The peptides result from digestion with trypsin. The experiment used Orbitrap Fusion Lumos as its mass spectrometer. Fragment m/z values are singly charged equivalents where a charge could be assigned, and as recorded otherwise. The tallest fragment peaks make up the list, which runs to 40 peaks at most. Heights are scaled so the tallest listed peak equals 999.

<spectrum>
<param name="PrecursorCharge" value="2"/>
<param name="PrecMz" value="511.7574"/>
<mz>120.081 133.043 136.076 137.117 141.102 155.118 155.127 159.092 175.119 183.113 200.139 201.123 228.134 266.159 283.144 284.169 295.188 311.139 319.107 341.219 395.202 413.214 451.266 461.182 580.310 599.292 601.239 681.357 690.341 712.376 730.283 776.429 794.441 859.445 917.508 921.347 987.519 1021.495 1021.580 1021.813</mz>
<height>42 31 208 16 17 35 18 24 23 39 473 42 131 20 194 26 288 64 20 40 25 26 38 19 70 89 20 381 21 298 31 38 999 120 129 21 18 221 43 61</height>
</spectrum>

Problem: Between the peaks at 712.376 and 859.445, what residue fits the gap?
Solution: Peak-to-peak difference 147.069; matches phenylalanine (F), residue mass 147.068.

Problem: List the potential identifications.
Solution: YFLWEEK[+8.0142]
Probability correct: 99%
Not ruled out: none found

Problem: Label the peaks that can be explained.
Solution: 712.376 is y5 | 136.076 is imm Y | 283.144 is a2 | 859.445 is y6 | 599.292 is y4 | 311.139 is b2 | 120.081 is imm F | 284.169 is y2 | 413.214 is y3 | 395.202 is y3-H2O | 159.092 is imm W | 266.159 is y2-H2O | 155.127 is y1 | 137.117 is y1-H2O

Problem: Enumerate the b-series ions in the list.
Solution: b2.